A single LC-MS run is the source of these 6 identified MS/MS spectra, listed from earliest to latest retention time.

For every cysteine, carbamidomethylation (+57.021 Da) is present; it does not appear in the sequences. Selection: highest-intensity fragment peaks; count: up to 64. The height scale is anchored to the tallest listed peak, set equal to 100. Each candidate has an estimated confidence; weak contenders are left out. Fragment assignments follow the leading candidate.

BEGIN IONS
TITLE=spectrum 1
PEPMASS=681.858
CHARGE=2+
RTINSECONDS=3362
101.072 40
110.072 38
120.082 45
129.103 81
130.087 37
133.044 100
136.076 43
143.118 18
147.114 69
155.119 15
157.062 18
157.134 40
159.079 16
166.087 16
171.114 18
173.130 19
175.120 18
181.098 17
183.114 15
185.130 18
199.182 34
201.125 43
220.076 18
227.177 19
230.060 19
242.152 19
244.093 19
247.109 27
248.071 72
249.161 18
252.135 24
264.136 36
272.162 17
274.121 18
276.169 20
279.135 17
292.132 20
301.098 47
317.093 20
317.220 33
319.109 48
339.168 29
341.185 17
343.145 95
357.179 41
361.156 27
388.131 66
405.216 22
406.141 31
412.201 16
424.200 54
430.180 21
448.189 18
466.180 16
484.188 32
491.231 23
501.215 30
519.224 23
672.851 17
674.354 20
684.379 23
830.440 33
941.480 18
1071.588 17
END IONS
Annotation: [(147.11, "y1 +K"), (317.22, "y3 +GI"), (674.35, "y6 +NQD"), (830.44, "y8 +GV"), (1071.59, "y10 +LQ"), (292.13, "b2 +QY"), (405.22, "b3 +L"), (129.10, "y1-H2O"), (130.09, "y1-NH3"), (941.48, "y9-NH3"), (274.12, "b2-H2O"), (101.07, "a1"), (264.14, "a2"), (672.85, "p-H2O++"), (136.08, "imm Y")]
Call: QYLQGVNQDGIK (0.99)
PTMs: none | Residues the ladder does not order: Q1-Y2, G5-V6, N7-D9, G10-I11

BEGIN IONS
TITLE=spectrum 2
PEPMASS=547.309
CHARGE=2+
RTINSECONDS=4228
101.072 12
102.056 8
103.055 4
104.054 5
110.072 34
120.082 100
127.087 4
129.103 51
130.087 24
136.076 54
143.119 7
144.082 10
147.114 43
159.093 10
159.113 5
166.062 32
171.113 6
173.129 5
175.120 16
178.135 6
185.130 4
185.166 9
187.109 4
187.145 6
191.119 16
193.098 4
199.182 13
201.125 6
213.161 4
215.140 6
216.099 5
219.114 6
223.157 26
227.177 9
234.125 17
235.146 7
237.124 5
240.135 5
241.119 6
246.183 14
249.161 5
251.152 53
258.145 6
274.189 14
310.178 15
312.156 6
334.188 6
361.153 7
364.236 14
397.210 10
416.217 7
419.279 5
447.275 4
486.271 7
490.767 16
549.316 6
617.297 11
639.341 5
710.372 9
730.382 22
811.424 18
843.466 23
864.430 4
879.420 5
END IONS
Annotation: [(147.11, "y1 +K"), (310.18, "y2 +Y"), (397.21, "y3 +S"), (617.30, "y5 +GY"), (730.38, "y6 +L"), (843.47, "y7 +I"), (490.77, "y8++ +H"), (251.15, "b2 +IH"), (364.24, "b3 +I"), (129.10, "y1-H2O"), (130.09, "y1-NH3"), (223.16, "a2"), (110.07, "imm H"), (136.08, "imm Y")]
Call: IHILGYSYK (0.99)
PTMs: none | Residues the ladder does not order: G5-Y6

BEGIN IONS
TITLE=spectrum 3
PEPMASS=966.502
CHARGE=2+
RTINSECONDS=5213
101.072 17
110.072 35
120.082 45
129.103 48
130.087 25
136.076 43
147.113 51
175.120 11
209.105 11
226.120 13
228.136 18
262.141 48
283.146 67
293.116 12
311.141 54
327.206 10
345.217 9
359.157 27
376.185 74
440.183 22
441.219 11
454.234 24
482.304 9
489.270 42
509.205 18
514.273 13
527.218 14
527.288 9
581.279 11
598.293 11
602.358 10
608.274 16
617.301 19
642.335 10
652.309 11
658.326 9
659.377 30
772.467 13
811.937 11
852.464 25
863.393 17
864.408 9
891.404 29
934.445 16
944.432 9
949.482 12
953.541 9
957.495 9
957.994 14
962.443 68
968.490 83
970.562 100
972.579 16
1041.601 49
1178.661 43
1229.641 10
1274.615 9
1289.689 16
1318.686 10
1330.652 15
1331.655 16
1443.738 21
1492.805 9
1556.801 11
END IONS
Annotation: [(147.11, "y1 +K"), (262.14, "y2 +D"), (376.19, "y3 +N"), (489.27, "y4 +I"), (602.36, "y5 +L"), (659.38, "y6 +G"), (772.47, "y7 +L"), (970.56, "y9 +PT"), (1041.60, "y10 +A"), (1178.66, "y11 +H"), (311.14, "b2 +FY"), (440.18, "b3 +E"), (527.22, "b4 +S"), (891.40, "b7 +VQH"), (962.44, "b8 +A"), (1330.65, "b12"), (1443.74, "b13 +L"), (129.10, "y1-H2O"), (130.09, "y1-NH3"), (359.16, "y3-NH3"), (953.54, "y9-NH3"), (1289.69, "y12-NH3"), (509.21, "b4-H2O"), (608.27, "b5-H2O"), (944.43, "b8-H2O"), (283.15, "a2"), (934.45, "a8"), (957.50, "p-H2O++"), (957.99, "p-NH3++"), (209.11, "internal HA"), (228.14, "internal VQ"), (293.12, "internal YE"), (482.30, "internal PTLGL"), (101.07, "imm Q"), (110.07, "imm H"), (120.08, "imm F"), (136.08, "imm Y"), (1331.66, "b12 iso1")]
Call: FYESVQHAPTLGLINDK (0.99)
PTMs: none | Residues the ladder does not order: F1-Y2, V5-Q6, P9-T10

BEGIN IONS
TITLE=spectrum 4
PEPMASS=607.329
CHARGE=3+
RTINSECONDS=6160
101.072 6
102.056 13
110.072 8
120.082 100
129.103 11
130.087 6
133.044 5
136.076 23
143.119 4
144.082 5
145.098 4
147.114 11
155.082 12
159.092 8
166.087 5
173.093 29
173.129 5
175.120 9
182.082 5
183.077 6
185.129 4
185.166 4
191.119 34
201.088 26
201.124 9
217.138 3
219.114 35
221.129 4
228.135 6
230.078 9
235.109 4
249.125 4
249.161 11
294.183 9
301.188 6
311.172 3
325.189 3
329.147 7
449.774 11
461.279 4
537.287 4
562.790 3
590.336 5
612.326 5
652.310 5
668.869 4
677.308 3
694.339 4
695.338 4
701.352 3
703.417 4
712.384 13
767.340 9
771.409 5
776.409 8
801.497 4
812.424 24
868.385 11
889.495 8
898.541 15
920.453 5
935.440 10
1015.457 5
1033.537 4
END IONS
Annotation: [(147.11, "y1 +K"), (920.45, "y8"), (1033.54, "y9 +I"), (219.11, "b2 +AF"), (129.10, "y1-H2O"), (130.09, "y1-NH3"), (191.12, "a2"), (228.14, "internal GGI"), (102.06, "imm E"), (110.07, "imm H"), (120.08, "imm F")]
Call: AFEGGIVIITHSAEFTK (0.90)
PTMs: none | Residues the ladder does not order: A1-F2, E3-I8, T10-T16
Apparently also in the isolation window: EAFTDDGWFK/2 at m/z 608.27, with b2 201.09, y2 294.18, y5 652.31, y6 767.34, y7 868.39, y8 1015.46

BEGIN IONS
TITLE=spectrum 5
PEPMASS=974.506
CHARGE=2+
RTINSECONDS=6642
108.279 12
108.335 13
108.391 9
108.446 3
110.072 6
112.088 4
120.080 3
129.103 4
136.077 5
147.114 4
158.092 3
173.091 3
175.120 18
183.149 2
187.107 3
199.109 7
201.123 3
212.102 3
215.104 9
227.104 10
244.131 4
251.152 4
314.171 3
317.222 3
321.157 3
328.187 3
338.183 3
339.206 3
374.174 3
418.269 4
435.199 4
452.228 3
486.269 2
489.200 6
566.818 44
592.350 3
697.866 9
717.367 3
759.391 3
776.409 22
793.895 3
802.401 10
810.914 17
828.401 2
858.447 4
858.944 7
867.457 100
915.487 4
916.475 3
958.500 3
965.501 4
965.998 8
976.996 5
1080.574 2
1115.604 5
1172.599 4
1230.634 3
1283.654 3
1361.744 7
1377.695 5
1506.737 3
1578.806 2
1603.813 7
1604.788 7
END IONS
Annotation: [(175.12, "y1 +R"), (338.18, "y2 +Y"), (452.23, "y3 +N"), (776.41, "y6 +PNI"), (566.82, "y9++ +SLR"), (697.87, "y11++ +FD"), (810.91, "y13++ +PE"), (867.46, "y14++ +I"), (215.10, "b2 +VD"), (328.19, "b3 +I"), (1172.60, "b10"), (158.09, "y1-NH3"), (321.16, "y2-NH3"), (435.20, "y3-NH3"), (915.49, "y7-NH3"), (1115.60, "y9-NH3"), (1230.63, "y10-NH3"), (1377.70, "y11-NH3"), (1506.74, "y12-NH3"), (802.40, "y13-NH3++"), (858.45, "y14-H2O++"), (858.94, "y14-NH3++"), (187.11, "a2"), (965.50, "p-H2O++"), (966.00, "p-NH3++"), (199.11, "internal PE-CO"), (201.12, "internal SL"), (212.10, "internal PN"), (227.10, "internal PE"), (374.17, "internal PEF"), (489.20, "internal PEFD"), (112.09, "imm R-NH3"), (120.08, "imm F"), (136.08, "imm Y")]
Call: VDIPEFDSLRPNINYR (0.99)
PTMs: none | Residues the ladder does not order: V1-D2, P4-E5, F6-D7, S8-R10, P11-I13

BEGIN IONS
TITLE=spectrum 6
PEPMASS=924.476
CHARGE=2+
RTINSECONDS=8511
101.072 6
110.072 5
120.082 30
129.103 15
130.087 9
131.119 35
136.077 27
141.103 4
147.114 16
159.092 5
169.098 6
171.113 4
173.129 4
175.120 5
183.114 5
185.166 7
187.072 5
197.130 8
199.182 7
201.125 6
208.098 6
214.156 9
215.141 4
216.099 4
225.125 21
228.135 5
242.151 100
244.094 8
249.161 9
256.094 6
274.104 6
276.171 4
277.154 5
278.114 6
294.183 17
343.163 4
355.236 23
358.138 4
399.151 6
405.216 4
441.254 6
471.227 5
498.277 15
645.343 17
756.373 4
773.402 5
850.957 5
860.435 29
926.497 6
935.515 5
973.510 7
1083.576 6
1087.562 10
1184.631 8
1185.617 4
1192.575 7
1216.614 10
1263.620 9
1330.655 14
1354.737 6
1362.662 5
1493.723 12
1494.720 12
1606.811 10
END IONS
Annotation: [(147.11, "y1 +K"), (294.18, "y2 +F"), (441.25, "y3 +F"), (498.28, "y4 +G"), (645.34, "y5 +F"), (773.40, "y6 +Q"), (860.44, "y7 +S"), (973.51, "y8 +I"), (1087.56, "y9 +N"), (1216.61, "y10 +E"), (1330.66, "y11 +N"), (1493.72, "y12 +Y"), (1606.81, "y13 +L"), (242.15, "b2 +LQ"), (355.24, "b3 +L"), (129.10, "y1-H2O"), (130.09, "y1-NH3"), (276.17, "y2-H2O"), (277.15, "y2-NH3"), (756.37, "y6-NH3"), (225.13, "b2-NH3"), (214.16, "a2"), (173.13, "internal IS-CO"), (183.11, "internal IS-H2O"), (201.13, "internal IS"), (216.10, "internal SQ"), (228.14, "internal NI"), (244.09, "internal NE"), (278.11, "internal YN"), (358.14, "internal NEN"), (405.22, "internal QLY"), (101.07, "imm Q"), (120.08, "imm F"), (136.08, "imm Y"), (1494.72, "y12 iso1")]
Call: LQLYNENISQFGFFK (0.99)
PTMs: none | Residues the ladder does not order: L1-Q2

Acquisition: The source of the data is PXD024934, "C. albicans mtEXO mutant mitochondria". In terms of species, the sample is from Candida albicans. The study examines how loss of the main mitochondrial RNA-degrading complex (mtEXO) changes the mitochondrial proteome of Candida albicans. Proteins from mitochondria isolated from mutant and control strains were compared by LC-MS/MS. Sample details: material: isolated mitochondria; extract: FASP trypsin digest. The digestion used trypsin. Spectra were recorded on LTQ Orbitrap Elite using HCD fragmentation.